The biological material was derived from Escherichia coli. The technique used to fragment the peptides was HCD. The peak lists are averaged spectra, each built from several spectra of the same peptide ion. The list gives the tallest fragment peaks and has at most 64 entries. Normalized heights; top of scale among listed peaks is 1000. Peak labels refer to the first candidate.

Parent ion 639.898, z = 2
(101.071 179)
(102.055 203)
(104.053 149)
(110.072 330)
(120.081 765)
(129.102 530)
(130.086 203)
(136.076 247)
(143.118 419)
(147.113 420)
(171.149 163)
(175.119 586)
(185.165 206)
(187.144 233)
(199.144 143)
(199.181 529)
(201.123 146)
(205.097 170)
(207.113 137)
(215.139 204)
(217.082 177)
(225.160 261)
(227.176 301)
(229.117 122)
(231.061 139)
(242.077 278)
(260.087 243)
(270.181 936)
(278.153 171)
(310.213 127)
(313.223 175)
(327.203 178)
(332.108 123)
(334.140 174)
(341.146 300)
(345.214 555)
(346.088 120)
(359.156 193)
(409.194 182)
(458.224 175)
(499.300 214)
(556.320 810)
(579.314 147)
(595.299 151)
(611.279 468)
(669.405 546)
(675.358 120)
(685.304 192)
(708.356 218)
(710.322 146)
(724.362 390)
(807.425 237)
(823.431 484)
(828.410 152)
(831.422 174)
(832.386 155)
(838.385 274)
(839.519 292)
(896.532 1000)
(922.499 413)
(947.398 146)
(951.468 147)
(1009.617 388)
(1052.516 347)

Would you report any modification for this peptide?
Nope.

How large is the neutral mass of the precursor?
1277.781 Da, from (m/z − 1.00728) × 2.

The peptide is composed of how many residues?
14 residues long.

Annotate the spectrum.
{"a2": 143.118, "y1": 175.119, "b3": 270.181, "internal VLGG": 327.203, "y5": 499.300, "y6": 556.320, "y7": 669.405, "y10": 896.532, "y11": 1009.617}

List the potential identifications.
GLVLGGLIGGPVAR - 99%

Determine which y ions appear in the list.
y1, y5, y6, y7, y10 and y11.

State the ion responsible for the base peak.
Peak m/z 896.532 -> y10: the last 10 residues (GGLIGGPVAR), charge 1+.